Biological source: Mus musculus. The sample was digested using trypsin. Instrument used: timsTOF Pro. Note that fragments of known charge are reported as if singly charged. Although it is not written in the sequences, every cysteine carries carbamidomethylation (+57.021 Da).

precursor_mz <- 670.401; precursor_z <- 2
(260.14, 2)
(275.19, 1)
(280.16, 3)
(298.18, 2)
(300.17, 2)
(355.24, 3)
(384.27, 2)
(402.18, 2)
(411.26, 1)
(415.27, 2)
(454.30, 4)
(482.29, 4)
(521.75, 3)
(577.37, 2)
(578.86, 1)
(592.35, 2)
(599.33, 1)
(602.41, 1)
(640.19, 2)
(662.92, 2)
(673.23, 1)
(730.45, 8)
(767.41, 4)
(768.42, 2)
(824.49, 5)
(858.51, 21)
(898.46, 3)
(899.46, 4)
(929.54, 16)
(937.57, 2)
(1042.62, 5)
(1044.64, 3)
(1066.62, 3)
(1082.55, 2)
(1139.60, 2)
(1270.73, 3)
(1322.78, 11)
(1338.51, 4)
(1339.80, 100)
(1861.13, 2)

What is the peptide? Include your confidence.
PSLLAQK[hydroxyisobutyryl]IEVR
Certainty: fairly confident

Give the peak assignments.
[(1339.80, "parent"), (858.51, "y6"), (929.54, "y7"), (730.45, "y5"), (824.49, "b7"), (1042.62, "y8"), (1066.62, "b9"), (280.16, "b3-H2O"), (937.57, "b8"), (592.35, "b6-H2O"), (298.18, "b3"), (411.26, "b4")]

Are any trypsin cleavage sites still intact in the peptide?
No site was missed.

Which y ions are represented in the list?
y5, y6, y7 and y8.